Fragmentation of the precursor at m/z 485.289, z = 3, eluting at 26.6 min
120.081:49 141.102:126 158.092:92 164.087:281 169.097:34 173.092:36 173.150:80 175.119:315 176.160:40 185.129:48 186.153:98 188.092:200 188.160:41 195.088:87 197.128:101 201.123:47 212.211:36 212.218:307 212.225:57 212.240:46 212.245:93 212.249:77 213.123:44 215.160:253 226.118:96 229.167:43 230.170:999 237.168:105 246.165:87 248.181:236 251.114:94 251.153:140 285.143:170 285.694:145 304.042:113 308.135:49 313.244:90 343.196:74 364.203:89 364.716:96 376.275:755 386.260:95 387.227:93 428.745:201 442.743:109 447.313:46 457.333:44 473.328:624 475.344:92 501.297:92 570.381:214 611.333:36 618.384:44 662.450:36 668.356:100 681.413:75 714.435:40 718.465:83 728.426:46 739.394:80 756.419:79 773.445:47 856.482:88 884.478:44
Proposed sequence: [TMT6plex]-RDPSAQPPK[TMT6plex]
Est. probability: 99%
Chemical formula: C58[13C]8H110N16[15N]2O18; Monoisotopic mass: 1452.8455 Da; Backbone bonds with an ion: 6 of 8; Precursor neutral mass: 1452.845 Da
Fragment matches:
y1: 376.275
y2: 473.328
y2++: 237.168
y3: 570.381
y3++: 285.694
b2: 501.297
b2++: 251.153
b4++: 343.196
b5: 756.419
b6: 884.478
b6++: 442.743
y4-NH3: 681.413
b4-NH3: 668.356
b5-NH3: 739.394
a5: 728.426
a6: 856.482
whole tag: 230.170

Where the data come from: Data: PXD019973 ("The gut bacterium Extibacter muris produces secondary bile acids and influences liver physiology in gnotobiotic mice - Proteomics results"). Biological source: Mus musculus. The enzyme used for digestion was trypsin. The mass spectrometer used for acquisition was Q Exactive HF.